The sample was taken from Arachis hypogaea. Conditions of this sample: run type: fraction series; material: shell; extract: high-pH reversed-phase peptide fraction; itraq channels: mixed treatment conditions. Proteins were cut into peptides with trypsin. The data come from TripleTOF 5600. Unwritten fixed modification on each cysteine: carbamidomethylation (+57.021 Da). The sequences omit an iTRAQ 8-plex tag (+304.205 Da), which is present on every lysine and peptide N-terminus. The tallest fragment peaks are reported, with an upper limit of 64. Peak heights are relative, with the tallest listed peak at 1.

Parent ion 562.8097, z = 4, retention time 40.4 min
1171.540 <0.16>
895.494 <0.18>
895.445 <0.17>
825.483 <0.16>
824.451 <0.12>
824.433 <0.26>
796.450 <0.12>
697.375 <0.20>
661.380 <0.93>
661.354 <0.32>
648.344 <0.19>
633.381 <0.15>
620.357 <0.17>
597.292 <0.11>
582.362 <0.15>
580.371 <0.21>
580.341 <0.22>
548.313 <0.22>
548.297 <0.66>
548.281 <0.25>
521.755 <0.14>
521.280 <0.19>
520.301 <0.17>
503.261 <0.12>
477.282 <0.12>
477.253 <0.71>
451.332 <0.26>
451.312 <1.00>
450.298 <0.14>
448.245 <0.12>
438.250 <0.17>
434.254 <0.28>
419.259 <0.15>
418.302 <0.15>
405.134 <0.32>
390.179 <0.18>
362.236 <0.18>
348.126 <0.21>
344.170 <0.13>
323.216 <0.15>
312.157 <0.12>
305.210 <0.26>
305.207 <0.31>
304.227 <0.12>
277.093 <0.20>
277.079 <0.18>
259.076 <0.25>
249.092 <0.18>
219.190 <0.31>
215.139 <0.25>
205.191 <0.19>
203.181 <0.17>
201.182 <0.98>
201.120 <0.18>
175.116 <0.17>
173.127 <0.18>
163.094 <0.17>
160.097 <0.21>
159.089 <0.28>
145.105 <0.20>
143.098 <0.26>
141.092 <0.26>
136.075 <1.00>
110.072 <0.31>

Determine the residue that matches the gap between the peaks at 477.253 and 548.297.
Between the peaks lies a gap of 71.044, matching alanine (A), for which the residue mass is 71.037.

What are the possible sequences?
{"GDALYAM[+15.9949]ELALSLEK": "99%"}

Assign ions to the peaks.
{"y1": 451.312, "y2": 580.371, "b1": 362.236, "b2": 477.253, "b3": 548.297, "b4": 661.380, "b5": 824.451, "b6": 895.494, "b8": 1171.540, "a3": 520.301, "a4": 633.381, "a5": 796.450, "Y immonium": 136.075, "tag ion": 305.210}

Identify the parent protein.
Ferritin (Ahy_B10g102490, A0A444X217), residues 187 to 201 (not unique: other genes encoding it, 3).